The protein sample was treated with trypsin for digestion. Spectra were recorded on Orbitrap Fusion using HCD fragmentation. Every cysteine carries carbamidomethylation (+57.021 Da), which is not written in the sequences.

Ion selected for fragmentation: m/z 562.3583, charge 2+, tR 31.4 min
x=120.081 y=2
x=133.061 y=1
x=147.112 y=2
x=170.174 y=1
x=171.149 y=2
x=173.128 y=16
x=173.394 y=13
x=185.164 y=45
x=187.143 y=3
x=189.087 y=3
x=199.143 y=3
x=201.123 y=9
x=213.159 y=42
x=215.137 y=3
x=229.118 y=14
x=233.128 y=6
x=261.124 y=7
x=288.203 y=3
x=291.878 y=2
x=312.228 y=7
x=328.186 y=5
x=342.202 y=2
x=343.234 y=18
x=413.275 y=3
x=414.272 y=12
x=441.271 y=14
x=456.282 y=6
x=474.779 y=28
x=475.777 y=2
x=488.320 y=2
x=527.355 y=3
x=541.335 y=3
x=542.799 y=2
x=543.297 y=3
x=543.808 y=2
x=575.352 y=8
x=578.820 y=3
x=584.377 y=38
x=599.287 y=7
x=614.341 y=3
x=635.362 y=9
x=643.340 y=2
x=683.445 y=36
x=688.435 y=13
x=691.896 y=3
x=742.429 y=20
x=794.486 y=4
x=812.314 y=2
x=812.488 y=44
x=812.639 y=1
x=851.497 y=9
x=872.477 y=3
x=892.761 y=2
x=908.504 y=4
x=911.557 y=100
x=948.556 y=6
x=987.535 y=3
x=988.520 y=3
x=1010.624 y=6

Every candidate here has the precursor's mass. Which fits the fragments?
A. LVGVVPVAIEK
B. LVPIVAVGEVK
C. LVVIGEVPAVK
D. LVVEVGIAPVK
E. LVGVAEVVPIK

It is D, LVVEVGIAPVK. Matches among the b and y ions: 5 for A, 5 for B, 8 for C, 13 for D and 5 for E.

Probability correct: 99%
Fragment annotation: y1 147.11 | VV-CO internal 171.15 | a2 185.16 | VV internal 199.14 | VE-CO internal 201.12 | b2 213.16 | VE internal 229.12 | b3 312.23 | VVE internal 328.19 | y3 343.23 | a4 413.28 | y4 414.27 | b4 441.27 | y9++ 456.28 | y5 527.36 | y6 584.38 | y7 683.45 | y8 812.49 | y9 911.56 | y10 1010.62